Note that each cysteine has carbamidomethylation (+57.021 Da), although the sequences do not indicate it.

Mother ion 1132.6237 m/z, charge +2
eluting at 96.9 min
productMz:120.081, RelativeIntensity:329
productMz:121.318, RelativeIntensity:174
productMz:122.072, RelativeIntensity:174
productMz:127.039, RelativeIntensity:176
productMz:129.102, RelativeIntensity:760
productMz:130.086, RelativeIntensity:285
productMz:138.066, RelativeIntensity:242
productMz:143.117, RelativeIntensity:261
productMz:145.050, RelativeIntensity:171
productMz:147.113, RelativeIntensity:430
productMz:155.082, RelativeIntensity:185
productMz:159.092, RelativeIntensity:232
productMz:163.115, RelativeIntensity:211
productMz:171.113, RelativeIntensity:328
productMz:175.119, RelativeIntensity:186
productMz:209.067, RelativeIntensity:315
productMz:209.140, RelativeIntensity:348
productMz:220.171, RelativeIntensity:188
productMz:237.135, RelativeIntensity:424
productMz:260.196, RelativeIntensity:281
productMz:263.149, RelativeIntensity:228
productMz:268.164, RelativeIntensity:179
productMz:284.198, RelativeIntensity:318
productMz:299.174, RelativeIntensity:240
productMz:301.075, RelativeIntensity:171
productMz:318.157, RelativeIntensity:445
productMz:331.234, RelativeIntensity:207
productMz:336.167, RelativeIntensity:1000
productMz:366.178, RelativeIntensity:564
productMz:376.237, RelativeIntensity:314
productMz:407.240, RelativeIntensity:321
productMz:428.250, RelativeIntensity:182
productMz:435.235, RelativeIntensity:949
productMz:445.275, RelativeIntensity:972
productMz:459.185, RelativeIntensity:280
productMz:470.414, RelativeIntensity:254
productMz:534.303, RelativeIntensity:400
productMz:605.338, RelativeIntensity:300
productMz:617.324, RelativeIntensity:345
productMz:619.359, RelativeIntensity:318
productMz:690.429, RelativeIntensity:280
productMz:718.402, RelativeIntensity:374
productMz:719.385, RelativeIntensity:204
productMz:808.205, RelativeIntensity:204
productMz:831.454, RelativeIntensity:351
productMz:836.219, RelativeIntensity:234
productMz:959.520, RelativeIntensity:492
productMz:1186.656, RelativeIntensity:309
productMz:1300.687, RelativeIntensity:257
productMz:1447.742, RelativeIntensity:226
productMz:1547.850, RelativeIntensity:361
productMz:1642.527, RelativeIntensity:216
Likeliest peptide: GLIPTHVVFNGAVGAITGDNALK [99%]
Modified residues: none | Explained intensity: 56% | Bond coverage: 13 of 22 | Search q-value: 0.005 | Measured neutral mass: 2263.233 Da | Residues the ladder does not order: G1-L2, P4-H6, G11-V13, G14-A15, I16-T17, G18-D19
Peak annotations:
mz,ion
336.167,int(PTH)
445.275,y4
435.235,int(PTHV)
129.102,y1-H2O
959.520,y10
318.157,int(PTH-H2O)
147.113,y1
534.303,int(PTHVV)
831.454,y8
617.324,y6
120.081,imm F
171.113,b2
284.198,b3
619.359,b6
1186.656,y13
130.086,y1-NH3
260.196,y2
143.117,a2
1300.687,y14
299.174,int(NAL)
1447.742,y15
331.234,y3
428.250,y4-NH3

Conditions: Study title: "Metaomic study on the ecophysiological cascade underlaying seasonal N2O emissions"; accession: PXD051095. Experimental condition: organism: wastewater treatment plant microbial community; extract: total protein, tryptic peptides. Proteins were subjected to digestion with trypsin. Instrument = Q Exactive Plus; fragmentation = HCD.